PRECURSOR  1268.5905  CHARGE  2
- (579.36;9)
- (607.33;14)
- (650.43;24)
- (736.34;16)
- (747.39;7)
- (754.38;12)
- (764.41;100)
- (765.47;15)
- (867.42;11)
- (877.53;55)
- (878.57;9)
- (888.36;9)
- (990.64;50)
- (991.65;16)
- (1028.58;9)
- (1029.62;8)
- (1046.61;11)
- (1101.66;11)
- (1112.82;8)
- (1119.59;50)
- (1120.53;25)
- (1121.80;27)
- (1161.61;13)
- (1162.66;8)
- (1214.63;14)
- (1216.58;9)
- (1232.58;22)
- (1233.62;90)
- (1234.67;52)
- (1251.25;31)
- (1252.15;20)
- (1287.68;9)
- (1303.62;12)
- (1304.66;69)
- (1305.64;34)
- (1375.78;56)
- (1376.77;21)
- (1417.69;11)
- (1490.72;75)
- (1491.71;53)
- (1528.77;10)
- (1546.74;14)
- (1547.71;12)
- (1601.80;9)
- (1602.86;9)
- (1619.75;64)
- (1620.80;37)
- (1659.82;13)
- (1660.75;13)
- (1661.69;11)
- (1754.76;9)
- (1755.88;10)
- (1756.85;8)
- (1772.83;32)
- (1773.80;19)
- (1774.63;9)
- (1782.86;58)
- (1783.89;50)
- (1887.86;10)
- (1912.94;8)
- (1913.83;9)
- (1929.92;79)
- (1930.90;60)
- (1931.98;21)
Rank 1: MYGVGVFYEDAANELINNEYPK
Confidence in the match: 99%
Mods: none; Formula: C115H166N26O37S; Precursor error: +1.4 ppm; Bonds covered: 13 of 21; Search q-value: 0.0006; Protein match: Trigger factor (tig, A0A1M6FL79); Location: 57-78; Species: Butyrivibrio fibrisolvens; Precursor neutral mass: 2535.166 Da
Assignments: 579.36 = a6, 607.33 = b6, 650.43 = y5, 736.34 = b7-H2O, 747.39 = y6-NH3, 754.38 = b7, 764.41 = y6, 765.47 = y6 13C, 877.53 = y7, 878.57 = y7 13C, 990.64 = y8, 991.65 = y8 13C, 1028.58 = b9-H2O, 1046.61 = b9, 1101.66 = y9-H2O, 1119.59 = y9, 1120.53 = y9 13C, 1121.80 = y20^2, 1161.61 = b10, 1162.66 = b10 13C, 1214.63 = b11-H2O, 1216.58 = y10-NH3, 1232.58 = b11, 1233.62 = y10, 1234.67 = y10 13C, 1287.68 = y11-NH3, 1303.62 = b12, 1304.66 = y11, 1305.64 = y11 13C, 1375.78 = y12, 1376.77 = y12 13C, 1417.69 = b13, 1490.72 = y13, 1491.71 = y13 13C, 1528.77 = b14-H2O, 1546.74 = b14, 1547.71 = b14 13C, 1601.80 = y14-H2O, 1602.86 = y14-H2O 13C, 1619.75 = y14, 1620.80 = y14 13C, 1659.82 = b15, 1660.75 = b15 13C, 1754.76 = b16-H2O, 1755.88 = b16-H2O 13C, 1772.83 = b16, 1773.80 = b16 13C, 1782.86 = y15, 1783.89 = y15 13C, 1912.94 = y16-NH3, 1913.83 = y16-NH3 13C, 1929.92 = y16, 1930.90 = y16 13C

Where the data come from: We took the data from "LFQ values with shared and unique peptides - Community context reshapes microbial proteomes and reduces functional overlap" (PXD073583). Sample details: medium: YCFA medium. The enzyme used for digestion was trypsin. Peptides were fragmented with CID. MS2 resolution: low (0.5 m/z tolerance).